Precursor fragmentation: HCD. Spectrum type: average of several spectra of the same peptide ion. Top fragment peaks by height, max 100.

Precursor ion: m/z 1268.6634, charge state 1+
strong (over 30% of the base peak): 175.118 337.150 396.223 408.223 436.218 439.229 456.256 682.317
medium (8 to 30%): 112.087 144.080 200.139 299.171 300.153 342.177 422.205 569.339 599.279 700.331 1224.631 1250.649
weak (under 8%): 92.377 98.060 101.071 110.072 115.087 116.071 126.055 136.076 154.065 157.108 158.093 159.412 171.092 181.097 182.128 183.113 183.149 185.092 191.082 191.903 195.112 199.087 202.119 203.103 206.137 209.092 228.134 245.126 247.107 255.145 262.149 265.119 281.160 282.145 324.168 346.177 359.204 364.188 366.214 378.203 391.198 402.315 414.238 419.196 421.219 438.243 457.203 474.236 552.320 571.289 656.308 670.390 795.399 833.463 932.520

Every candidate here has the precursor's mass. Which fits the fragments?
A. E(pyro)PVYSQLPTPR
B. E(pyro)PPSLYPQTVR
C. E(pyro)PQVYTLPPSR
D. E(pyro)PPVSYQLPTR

Option: C; peptide: E(pyro)PQVYTLPPSR. b and y ion matches: 2 for A, 2 for B, 12 for C and 2 for D.

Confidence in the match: confident
Peak annotations: {"Imm-Q": 101.071, "Imm-R-17": 112.087, "Imm-Y": 136.076, "y1-18": 157.108, "y1": 175.118, "a2": 181.097, "internal-PS": 185.092, "internal-PP": 195.112, "internal-QV-28": 200.139, "b2": 209.092, "internal-QV": 228.134, "internal-YT-18": 247.107, "y2": 262.149, "internal-YT": 265.119, "internal-PPS": 282.145, "b3": 337.150, "internal-VYT-18": 346.177, "y3": 359.204, "internal-VYT": 364.188, "internal-YTL": 378.203, "internal-QVY": 391.198, "a4": 408.223, "b4": 436.218, "y4-18": 438.243, "y4": 456.256, "y5-17": 552.320, "y5": 569.339, "a5": 571.289, "b5": 599.279, "y6": 670.390, "b6-18": 682.317, "b6": 700.331, "b7-18": 795.399, "y8": 932.520, "prec-18": 1250.649}